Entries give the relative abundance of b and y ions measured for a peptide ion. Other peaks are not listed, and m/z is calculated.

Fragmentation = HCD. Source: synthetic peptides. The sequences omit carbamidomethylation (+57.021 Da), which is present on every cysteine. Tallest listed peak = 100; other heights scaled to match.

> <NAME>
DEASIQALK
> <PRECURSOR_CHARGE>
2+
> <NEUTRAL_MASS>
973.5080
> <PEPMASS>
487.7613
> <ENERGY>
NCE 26
Mass      intensity annotation
-----------------------------
730.446   100       y7
245.077   80        b2
659.409   50        y6
316.114   16        b3
572.377   16        y5
459.293   13        y4
331.234   10        y3
147.113   9         y1
260.197   5         y2
403.146   4         b4
365.727   2         y7++
715.326   1         b7

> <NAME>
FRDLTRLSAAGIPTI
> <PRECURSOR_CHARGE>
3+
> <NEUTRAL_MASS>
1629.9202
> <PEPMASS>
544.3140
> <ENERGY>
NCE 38
Mass      intensity annotation
-----------------------------
594.828   100       b11++
651.370   30        b12++
330.202   16        y3
132.102   11        y1
233.150   9         y2
566.317   7         b10++
304.177   3         b2
419.204   3         b3
530.799   3         b9++
699.896   3         b13++
750.420   3         b14++
1188.648  3         b11
395.222   2         b6++
495.280   1         b8++
571.345   1         y6

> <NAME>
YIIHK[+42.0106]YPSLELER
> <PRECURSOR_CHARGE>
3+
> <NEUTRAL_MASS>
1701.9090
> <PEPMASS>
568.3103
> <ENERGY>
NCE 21
Mass      intensity annotation
-----------------------------
422.232   100       y7++
843.457   85        y7
860.466   73        b6
546.288   64        y4
417.246   61        y3
713.888   50        y11++
659.372   48        y5
522.779   40        b8++
746.404   30        y6
430.737   29        b6++
479.263   15        b7++
277.155   14        b2
1044.551  14        b8
643.843   12        b10++
330.190   11        y5++
697.403   11        b5
657.346   10        y10++
579.321   8         b9++
304.162   7         y2
175.119   3         y1
1157.635  3         b9

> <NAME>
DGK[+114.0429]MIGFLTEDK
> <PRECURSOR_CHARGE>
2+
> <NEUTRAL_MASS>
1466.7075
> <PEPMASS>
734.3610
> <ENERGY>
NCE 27
Mass      intensity annotation
-----------------------------
809.404   100       y7
1053.529  98        y9
922.488   64        y8
415.194   60        b3
546.234   41        b4
659.318   30        b5
492.230   27        y4
676.848   23        y11++
648.337   22        y10++
605.314   16        y5
716.340   16        b6
147.113   11        y1
752.383   11        y6
976.492   11        b8
863.408   9         b7
262.140   8         y2
391.182   8         y3

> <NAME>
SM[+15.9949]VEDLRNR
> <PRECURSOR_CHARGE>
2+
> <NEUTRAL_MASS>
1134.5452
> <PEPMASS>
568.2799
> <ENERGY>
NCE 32
Mass      intensity annotation
-----------------------------
279.677   100       y4++
235.075   33        b2
558.347   33        y4
337.191   27        y5++
175.119   20        y1
451.246   20        y7++
289.162   13        y2
334.143   13        b3
578.213   7         b5
673.374   7         y5

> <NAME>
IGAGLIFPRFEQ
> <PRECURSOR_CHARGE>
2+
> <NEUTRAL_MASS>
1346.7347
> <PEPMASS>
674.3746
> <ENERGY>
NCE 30
Mass      intensity annotation
-----------------------------
823.410   100       y6
936.494   86        y7
676.341   67        y5
299.171   57        b4
412.255   37        b5
171.113   27        b2
1106.599  24        y9
242.150   17        b3
1234.658  17        y11
1049.578  12        y8
1177.636  7         y10
147.076   6         y1
525.340   6         b6
579.289   3         y4
1201.673  3         b11
276.119   1         y2
468.751   1         y7++
672.408   1         b7

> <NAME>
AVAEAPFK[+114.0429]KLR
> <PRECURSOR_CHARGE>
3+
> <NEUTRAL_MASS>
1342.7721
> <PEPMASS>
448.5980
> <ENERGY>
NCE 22
Mass      intensity annotation
-----------------------------
587.341   100       y9++
171.113   13        b2
487.301   13        y7++
551.822   9         y8++
451.782   8         y6++
636.875   4         y10++
902.557   2         y6
242.150   1         b3

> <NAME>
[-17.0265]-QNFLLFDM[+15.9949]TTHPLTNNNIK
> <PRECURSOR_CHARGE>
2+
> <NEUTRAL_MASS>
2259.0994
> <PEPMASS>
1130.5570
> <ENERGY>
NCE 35
Mass      intensity annotation
-----------------------------
373.151   100       b3
486.235   91        b4
913.510   79        y8
599.319   29        b5
1050.569  16        y9
147.113   12        y1
602.326   9         y5
703.373   9         y6
260.197   8         y2
374.240   8         y3
488.283   8         y4
746.387   8         b6
1252.664  7         y11
1514.727  6         y13
226.082   4         b2
816.457   4         y7
831.401   4         y14++
887.943   4         y15++
1151.617  4         y10
1661.795  4         y14
700.354   3         y12++
861.414   3         b7

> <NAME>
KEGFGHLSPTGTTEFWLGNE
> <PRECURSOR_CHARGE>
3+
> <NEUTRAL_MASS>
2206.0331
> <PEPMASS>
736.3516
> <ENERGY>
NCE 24
Mass      intensity annotation
-----------------------------
888.423   100       b16++
795.383   91        b15++
944.965   75        b17++
721.849   40        b14++
319.125   32        y3
973.476   32        b18++
148.060   27        y1
262.103   25        y2
432.209   24        y4
1030.497  12        b19++
618.288   9         y5
856.431   7         b8
428.719   6         b8++
606.804   6         b12++
657.328   5         b13++
769.399   4         b7
527.769   3         b10++
656.315   3         b6
1212.601  3         b12
765.357   2         y6
385.203   1         b7++
462.235   1         b4

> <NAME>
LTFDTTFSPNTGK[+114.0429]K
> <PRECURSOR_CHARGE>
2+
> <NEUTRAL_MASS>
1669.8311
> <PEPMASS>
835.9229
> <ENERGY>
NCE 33
Mass      intensity annotation
-----------------------------
758.416   100       y6
845.448   74        y7
992.516   44        y8
1093.564  33        y9
215.139   27        b2
1194.611  21        y10
446.272   20        y3
547.320   18        y4
1309.638  18        y11
389.251   11        y2
477.234   9         b4
661.363   9         y5
1456.707  8         y12
147.113   5         y1
578.282   4         b5
362.207   2         b3
679.330   2         b6
728.857   2         y12++
655.323   1         y11++

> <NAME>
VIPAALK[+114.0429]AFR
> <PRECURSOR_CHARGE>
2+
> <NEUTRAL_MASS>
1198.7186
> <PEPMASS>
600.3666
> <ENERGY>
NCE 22
Mass      intensity annotation
-----------------------------
494.290   100       y8++
987.573   15        y8
213.160   6         b2
322.187   1         y2
748.446   1         y5
819.484   1         y6

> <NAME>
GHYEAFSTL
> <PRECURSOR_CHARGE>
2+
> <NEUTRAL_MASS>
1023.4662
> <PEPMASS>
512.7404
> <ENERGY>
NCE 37
Mass      intensity annotation
-----------------------------
195.088   100       b2
558.231   70        b5
358.151   57        b3
132.102   56        y1
487.194   52        b4
233.150   42        y2
705.299   21        b6
792.331   4         b7

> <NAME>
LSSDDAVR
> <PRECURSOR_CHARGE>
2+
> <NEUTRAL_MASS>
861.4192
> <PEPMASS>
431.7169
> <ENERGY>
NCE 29
Mass      intensity annotation
-----------------------------
749.342   100       y7
662.310   88        y6
201.123   28        b2
460.251   24        y4
175.119   19        y1
575.278   16        y5
345.224   12        y3
274.187   3         y2
331.659   1         y6++